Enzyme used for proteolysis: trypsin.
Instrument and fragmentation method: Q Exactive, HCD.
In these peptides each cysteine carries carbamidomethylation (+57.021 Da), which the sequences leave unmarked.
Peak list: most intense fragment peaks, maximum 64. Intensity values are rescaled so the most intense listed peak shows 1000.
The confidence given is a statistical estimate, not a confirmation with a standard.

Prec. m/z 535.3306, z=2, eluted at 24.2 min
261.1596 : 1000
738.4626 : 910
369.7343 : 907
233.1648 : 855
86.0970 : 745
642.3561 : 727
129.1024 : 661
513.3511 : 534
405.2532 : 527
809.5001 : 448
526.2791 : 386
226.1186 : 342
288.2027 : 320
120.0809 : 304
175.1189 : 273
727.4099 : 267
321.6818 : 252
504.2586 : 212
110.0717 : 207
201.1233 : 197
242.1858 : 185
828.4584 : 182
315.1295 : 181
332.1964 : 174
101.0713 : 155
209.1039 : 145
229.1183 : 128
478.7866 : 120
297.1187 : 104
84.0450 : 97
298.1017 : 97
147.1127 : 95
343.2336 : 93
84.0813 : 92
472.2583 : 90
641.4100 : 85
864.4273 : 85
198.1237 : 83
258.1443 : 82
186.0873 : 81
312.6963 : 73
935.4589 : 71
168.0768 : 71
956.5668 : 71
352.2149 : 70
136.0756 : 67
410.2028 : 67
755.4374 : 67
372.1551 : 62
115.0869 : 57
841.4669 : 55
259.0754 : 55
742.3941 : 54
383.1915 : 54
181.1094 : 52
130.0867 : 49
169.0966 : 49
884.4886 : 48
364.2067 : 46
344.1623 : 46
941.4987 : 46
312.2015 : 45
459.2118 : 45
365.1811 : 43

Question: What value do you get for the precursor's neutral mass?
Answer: With 1.00728 as the proton mass, (m/z − 1.00728) × 2 = 1068.647 Da.

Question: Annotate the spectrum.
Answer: 175.1189 y1 +R, 513.3511 y4 +PLK, 641.4100 y5 +Q, 738.4626 y6 +P, 369.7343 y6++, 809.5001 y7 +A, 405.2532 y7++, 956.5668 y8 +F, 478.7866 y8++, 261.1596 b2 +LF, 332.1964 b3 +A, 312.6963 y5-NH3++, 233.1648 a2, 169.0966 internal AP, 198.1237 internal PQ-CO, 226.1186 internal PQ, 242.1858 internal LK, 84.0450 imm. Q-NH3, 84.0813 imm. K-NH3, 86.0970 imm. L/I, 101.0713 imm. Q, 120.0809 imm. F

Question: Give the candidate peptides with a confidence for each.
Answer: LFAPQPLKR 98%

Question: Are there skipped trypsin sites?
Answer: 1 missed: after K8.

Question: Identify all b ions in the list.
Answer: b2 and b3.